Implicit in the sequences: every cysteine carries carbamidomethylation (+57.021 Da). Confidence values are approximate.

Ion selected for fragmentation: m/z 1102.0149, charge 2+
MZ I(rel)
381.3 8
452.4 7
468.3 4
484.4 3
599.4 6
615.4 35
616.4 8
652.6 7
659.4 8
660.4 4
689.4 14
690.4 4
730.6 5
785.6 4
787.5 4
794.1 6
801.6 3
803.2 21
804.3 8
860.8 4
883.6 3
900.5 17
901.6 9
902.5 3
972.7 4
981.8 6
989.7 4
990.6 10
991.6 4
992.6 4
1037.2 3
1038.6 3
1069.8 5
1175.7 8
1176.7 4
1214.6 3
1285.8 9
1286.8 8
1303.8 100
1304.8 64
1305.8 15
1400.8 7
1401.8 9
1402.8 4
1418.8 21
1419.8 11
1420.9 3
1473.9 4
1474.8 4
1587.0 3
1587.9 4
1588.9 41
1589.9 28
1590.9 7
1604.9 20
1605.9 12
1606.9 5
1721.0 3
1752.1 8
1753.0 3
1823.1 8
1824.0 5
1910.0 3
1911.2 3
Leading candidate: IQLEDWN(+0.98)GRTSTADYASFK (very high, 99%)
Chemical formula: C97H143N25O34
Calculated mass: 2202.0229 Da
Precursor error: -3.5 ppm
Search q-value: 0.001
Observed mass: 2202.015 Da
Peak labels: 381.3 is y3, 452.4 is y4, 484.4 is b4, 599.4 is b5, 615.4 is y5, 616.4 is y5 M+1, 652.6 is y12^2, 730.6 is y6, 785.6 is b6, 801.6 is y7, 803.2 is y14^2, 860.8 is y15^2, 883.6 is b7-17, 900.5 is b7, 901.6 is b7 M+1, 981.8 is y17^2, 989.7 is y9, 1214.6 is b10, 1285.8 is y12-18, 1286.8 is y12-18 M+1, 1303.8 is y12, 1304.8 is y12 M+1, 1400.8 is y13-18, 1401.8 is y13-17, 1418.8 is y13, 1419.8 is y13 M+1, 1473.9 is b13, 1474.8 is b13 M+1, 1587.0 is y14-18, 1587.9 is y14-17, 1588.9 is b14, 1589.9 is b14 M+1, 1604.9 is y14, 1605.9 is y14 M+1, 1752.1 is b15, 1753.0 is b15 M+1, 1823.1 is b16, 1824.0 is b16 M+1, 1910.0 is b17

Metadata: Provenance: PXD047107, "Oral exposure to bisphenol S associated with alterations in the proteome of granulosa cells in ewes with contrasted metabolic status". The origin of the sample is Ovis aries. Experimental condition: strain: Ile-de-France; material: granulosa cells from preovulatory follicles; fraction: gel band 1. Proteins were subjected to digestion with trypsin. The instrument was LTQ Orbitrap Velos. The fragment scans are low resolution (about ±0.5 m/z).